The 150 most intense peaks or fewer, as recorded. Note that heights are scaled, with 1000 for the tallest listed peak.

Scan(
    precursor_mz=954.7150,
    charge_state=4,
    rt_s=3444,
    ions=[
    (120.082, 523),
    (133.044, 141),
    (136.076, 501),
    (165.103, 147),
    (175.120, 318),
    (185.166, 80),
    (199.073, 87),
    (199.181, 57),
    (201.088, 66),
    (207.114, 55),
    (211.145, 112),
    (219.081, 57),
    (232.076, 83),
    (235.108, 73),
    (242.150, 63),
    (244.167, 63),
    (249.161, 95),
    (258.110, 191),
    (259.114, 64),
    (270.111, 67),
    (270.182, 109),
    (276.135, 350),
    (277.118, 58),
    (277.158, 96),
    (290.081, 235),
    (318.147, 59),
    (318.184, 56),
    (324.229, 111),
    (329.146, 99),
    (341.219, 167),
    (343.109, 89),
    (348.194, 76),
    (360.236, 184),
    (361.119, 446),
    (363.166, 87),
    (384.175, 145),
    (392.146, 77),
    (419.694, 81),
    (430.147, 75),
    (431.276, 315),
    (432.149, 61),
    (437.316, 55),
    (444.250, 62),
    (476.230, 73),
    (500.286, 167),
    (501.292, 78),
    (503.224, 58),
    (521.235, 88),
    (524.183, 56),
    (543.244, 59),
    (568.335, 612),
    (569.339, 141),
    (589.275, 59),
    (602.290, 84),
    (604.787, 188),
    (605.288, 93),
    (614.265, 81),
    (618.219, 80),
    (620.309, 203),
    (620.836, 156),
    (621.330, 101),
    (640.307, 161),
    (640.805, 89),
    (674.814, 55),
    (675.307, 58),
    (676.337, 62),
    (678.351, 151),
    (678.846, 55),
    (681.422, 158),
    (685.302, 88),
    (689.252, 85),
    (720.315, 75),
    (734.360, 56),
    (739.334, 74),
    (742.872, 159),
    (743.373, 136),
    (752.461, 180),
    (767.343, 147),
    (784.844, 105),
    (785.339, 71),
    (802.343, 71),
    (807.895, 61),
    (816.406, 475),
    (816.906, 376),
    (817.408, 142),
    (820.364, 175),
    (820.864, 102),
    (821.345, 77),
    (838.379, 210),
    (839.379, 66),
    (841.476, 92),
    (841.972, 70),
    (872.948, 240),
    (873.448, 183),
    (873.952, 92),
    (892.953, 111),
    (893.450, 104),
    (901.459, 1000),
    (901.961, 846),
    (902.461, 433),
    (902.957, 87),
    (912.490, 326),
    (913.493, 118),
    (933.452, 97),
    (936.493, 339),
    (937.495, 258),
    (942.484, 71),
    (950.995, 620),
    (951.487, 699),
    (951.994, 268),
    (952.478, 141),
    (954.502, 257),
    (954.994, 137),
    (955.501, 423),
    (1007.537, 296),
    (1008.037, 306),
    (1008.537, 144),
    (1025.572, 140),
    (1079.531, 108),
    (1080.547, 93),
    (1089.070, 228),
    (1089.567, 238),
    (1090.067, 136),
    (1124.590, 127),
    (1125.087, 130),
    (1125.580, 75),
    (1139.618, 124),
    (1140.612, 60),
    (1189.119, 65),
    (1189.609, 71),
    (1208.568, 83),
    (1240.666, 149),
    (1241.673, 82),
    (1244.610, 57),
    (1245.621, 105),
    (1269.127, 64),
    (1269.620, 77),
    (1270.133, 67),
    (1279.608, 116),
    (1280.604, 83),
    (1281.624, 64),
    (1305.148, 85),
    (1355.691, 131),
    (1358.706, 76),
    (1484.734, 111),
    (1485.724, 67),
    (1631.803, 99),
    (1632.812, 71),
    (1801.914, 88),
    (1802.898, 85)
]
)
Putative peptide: FQSSAVM(+15.99)ALQEAC(+57.02)EAYLVGLFEDTNLC(+57.02)AIHAK(+57.02)R [0.90]
Chemical formula: C165H259N45O53S3
Protein's organism: Homo sapiens
Identified fragments: 901.459 y15 2+, 901.961 y15 2+ iso1, 950.995 y16 2+, 568.335 y4, 120.082 imm(F), 136.076 imm(Y), 816.406 y13 2+, 361.119 int. EAC(+57.02), 902.461 y15 2+ iso2, 816.906 y13 2+ iso1, 276.135 b2, 912.490 y7, 175.120 y1, 431.276 y3, 1008.037 y17 2+ iso1, 1007.537 y17 2+, 872.948 y14 2+, 1089.567 y18 2+ iso1, 290.081 int. C(+57.02)E, 1089.070 y18 2+, 838.379 b8, 620.309 b6, 258.110 int. QE, 360.236 y2, 873.448 y14 2+ iso1, 752.461 y6, 820.364 b8-H2O, 742.872 y12 2+, 681.422 y5, 620.836 y10 2+, 678.351 y11 2+, 1240.666 y10, 767.343 b7, 1008.537 y17 2+ iso2, 817.408 y13 2+ iso2, 569.339 y4 iso1, 133.044 imm(C(cam)), 1025.572 y8, 743.373 y12 2+ iso1, 1090.067 y18 2+ iso2, 1355.691 y11, 1125.087 y19 2+ iso1, 1124.590 y19 2+, 1139.618 y9, 913.493 y7 iso1, 1279.608 b12, 892.953 y15-NH3 2+, 1484.734 y12, 270.182 int. LVG, 1079.531 b10, 893.450 y15-NH3 2+ iso1, 329.146 int. QEA, 1631.803 y13, 933.452 b9-H2O, 277.158 int. YL, 249.161 int. YL-CO, 1080.547 y18-NH3 2+, 873.952 y14 2+ iso2, 343.109 int. EAC(+57.02)-H2O, 1801.914 y15, 521.235 b5, 363.166 b3, 902.957 y15 2+ iso3, 1280.604 b12 iso1, 232.076 int. AC(+57.02), 1208.568 b11, 1241.673 y10 iso1, 1269.620 y21 2+ iso1, 392.146 int. FED, 348.194 int. AYL, 1125.580 y19 2+ iso2, 235.108 int. AY, 942.484 y16-NH3 2+, 1632.812 y13 iso1, 1270.133 y21 2+ iso2, 839.379 b8 iso1, 201.088 int. EA, 1189.119 y20 2+, 259.114 int. QE iso1, 1269.127 y21 2+, 242.150 int. LQ, 807.895 y13-NH3 2+, 1140.612 y9 iso1, 318.147 int. AVM(+15.99), 277.118 int. FE, 503.224 b5-H2O, 219.081 int. M(+15.99)A, 318.184 int. GLF, 734.360 y12-NH3 2+, 524.183 int. C(+57.02)EAY, 207.114 int. AY-CO

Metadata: The sample originates from Homo sapiens. Protease: trypsin. MS2 spectra: HCD, acquired on Q Exactive.